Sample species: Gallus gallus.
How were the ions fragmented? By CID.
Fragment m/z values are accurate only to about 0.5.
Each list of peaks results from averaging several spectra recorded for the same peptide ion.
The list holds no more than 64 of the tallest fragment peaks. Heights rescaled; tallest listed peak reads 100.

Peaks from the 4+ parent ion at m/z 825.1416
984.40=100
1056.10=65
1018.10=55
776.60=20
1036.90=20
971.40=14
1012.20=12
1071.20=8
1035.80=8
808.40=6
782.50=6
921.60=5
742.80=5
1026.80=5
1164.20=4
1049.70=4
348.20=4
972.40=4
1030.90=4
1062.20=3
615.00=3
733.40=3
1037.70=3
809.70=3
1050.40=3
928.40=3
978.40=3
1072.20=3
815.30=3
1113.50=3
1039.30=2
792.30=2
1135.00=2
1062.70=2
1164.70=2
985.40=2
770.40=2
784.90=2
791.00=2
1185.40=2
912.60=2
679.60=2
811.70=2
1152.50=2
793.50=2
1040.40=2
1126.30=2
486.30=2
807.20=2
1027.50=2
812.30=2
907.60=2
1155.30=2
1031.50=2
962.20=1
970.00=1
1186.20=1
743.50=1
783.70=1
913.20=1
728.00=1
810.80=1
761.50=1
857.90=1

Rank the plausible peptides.
YTHNEAVITQAEVEEVHQFTPFHEITGGN
Probability: 99%

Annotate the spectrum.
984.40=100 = b25^3+
1056.10=65 = b28^3+
1018.10=55 = b26^3+
776.60=20 = b20^3+
1036.90=20 = b27^3+
971.40=14 = y9
1012.20=12 = n/a
1071.20=8 = y19^2+
1035.80=8 = y18^2+
808.40=6 = n/a
782.50=6 = n/a
921.60=5 = y16^2+
742.80=5 = n/a
1026.80=5 = n/a
1164.20=4 = b20^2+
1049.70=4 = n/a
348.20=4 = y4
972.40=4 = y9 M+1
1030.90=4 = n/a
1062.20=3 = n/a
615.00=3 = n/a
733.40=3 = n/a
1037.70=3 = n/a
809.70=3 = n/a
1050.40=3 = n/a
928.40=3 = n/a
978.40=3 = n/a
1072.20=3 = n/a
815.30=3 = b7
1113.50=3 = b19^2+
1039.30=2 = n/a
792.30=2 = y14^2+
1135.00=2 = y20^2+
1062.70=2 = n/a
1164.70=2 = n/a
985.40=2 = n/a
770.40=2 = n/a
784.90=2 = n/a
791.00=2 = n/a
1185.40=2 = n/a
912.60=2 = n/a
679.60=2 = n/a
811.70=2 = n/a
1152.50=2 = n/a
793.50=2 = n/a
1040.40=2 = n/a
1126.30=2 = n/a
486.30=2 = n/a
807.20=2 = n/a
1027.50=2 = n/a
812.30=2 = n/a
907.60=2 = n/a
1155.30=2 = n/a
1031.50=2 = n/a
962.20=1 = n/a
970.00=1 = n/a
1186.20=1 = n/a
743.50=1 = n/a
783.70=1 = n/a
913.20=1 = n/a
728.00=1 = n/a
810.80=1 = n/a
761.50=1 = n/a
857.90=1 = n/a

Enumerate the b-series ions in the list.
b7, b19, b20, b25, b26, b27 and b28.